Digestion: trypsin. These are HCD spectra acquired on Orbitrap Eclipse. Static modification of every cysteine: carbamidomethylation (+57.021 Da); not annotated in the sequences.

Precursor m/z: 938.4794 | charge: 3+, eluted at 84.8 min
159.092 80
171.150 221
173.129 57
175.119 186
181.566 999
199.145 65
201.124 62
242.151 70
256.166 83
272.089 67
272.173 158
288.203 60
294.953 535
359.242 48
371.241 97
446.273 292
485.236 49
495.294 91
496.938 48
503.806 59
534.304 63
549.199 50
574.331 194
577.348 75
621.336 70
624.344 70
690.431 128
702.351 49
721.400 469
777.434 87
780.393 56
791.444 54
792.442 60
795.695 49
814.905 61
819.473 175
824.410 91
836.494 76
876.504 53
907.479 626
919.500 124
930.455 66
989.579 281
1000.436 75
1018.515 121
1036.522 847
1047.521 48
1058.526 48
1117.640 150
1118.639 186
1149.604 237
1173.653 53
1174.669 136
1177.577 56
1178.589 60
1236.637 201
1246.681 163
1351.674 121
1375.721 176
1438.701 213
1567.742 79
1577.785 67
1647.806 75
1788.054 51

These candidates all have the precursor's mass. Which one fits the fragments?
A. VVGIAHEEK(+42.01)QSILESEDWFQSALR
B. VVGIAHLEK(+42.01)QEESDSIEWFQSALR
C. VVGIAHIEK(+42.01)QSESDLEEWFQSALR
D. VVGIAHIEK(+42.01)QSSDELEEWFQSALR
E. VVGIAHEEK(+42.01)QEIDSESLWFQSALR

B
Matched ions (b and y): 10 for A, 24 for B, 16 for C, 16 for D and 14 for E.

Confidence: high
Peak assignments: 159.09 immonium W; 171.15 a_2; 173.13 internal SI-CO; 175.12 y_1; 199.15 b_2; 201.12 internal SI; 242.15 internal GIA; 256.17 b_3; 288.20 y_2; 359.24 y_3; 446.27 y_4; 495.29 b_9(2+); 574.33 y_5; 577.35 b_6; 690.43 b_7; 721.40 y_6; 780.39 b_14-H2O(2+); 819.47 b_8; 907.48 y_7; 989.58 b_9; 1018.52 y_8-H2O; 1036.52 y_8; 1117.64 b_10; 1118.64 b_10 iso1; 1149.60 y_9; 1236.64 y_10; 1246.68 b_11; 1351.67 y_11; 1375.72 b_12; 1438.70 y_12; 1567.74 y_13; 1577.79 b_14